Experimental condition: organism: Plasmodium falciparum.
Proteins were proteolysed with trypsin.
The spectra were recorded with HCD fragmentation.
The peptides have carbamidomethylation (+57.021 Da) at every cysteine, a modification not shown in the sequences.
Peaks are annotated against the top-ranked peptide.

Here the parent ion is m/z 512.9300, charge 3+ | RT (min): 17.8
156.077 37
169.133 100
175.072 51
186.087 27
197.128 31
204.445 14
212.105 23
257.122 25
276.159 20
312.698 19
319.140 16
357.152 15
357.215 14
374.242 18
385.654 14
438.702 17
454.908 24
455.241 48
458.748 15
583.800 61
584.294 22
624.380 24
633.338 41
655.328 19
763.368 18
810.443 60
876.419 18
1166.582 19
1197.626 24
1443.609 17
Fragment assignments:
- y3 +QVK, 374.242
- y5 +HI, 624.380
- y5^2, 312.698
- y7 +GE, 810.443
- y10 +NNQ, 1166.582
- y10^2, 583.800
- y11^2 +V, 633.338
- y12^3 +P, 454.908
- b2 +SS, 175.072
- y3-NH3, 357.215
- int NNQ, 357.152
Peptide matches:
  SSPVNNQGEHIQVK: 0.90
Molecular formula: C64H105N21O23
Theoretical neutral mass: 1535.7692 Da
Cleavages seen: 6 of 13
Precursor neutral mass: 1535.768 Da
Residues the ladder does not order: N5-Q7, G8-E9, H10-I11, Q12-K14